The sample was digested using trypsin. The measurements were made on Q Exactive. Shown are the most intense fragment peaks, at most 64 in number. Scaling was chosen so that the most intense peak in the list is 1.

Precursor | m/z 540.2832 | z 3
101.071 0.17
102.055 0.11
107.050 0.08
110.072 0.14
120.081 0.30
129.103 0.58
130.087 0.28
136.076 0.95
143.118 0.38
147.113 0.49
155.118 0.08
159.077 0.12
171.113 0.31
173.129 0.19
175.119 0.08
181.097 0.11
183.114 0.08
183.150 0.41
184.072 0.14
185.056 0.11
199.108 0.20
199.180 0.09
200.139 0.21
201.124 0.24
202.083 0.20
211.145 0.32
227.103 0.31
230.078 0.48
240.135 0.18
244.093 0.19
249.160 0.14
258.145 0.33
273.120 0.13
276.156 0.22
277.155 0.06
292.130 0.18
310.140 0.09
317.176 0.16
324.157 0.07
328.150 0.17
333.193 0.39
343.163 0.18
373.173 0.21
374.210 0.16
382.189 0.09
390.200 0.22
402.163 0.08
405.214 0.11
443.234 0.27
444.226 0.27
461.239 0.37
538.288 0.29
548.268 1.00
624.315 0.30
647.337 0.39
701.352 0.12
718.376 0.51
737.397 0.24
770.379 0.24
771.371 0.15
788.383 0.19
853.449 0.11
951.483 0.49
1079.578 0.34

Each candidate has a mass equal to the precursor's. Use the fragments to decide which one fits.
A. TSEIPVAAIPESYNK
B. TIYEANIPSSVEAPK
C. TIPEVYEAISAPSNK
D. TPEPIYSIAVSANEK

The peptide is TPEPIYSIAVSANEK (D).

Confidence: 99%
Peak labels:
548.268 → y5
136.076 → imm Y
129.103 → y1-18
718.376 → y7
147.113 → y1
183.150 → int(PI-28)
647.337 → y6
461.239 → y4
258.145 → y2-18
211.145 → int(PI)
171.113 → a2
227.103 → int(PE)
538.288 → b5
130.087 → y1-17
770.379 → b7-18
201.124 → int(SI)
390.200 → y3
276.156 → y2
373.173 → y3-17
199.108 → b2
788.383 → b7
173.129 → int(SI-28)
244.093 → int(NE)
328.150 → b3
374.210 → int(PIY)
249.160 → int(IY-28)
273.120 → int(SAN)
701.352 → b6
159.077 → int(SA)
102.055 → imm E
181.097 → b2-18
310.140 → b3-18
183.114 → int(SI-18)
402.163 → int(SANE)
324.157 → int(PEP)
277.155 → int(IY)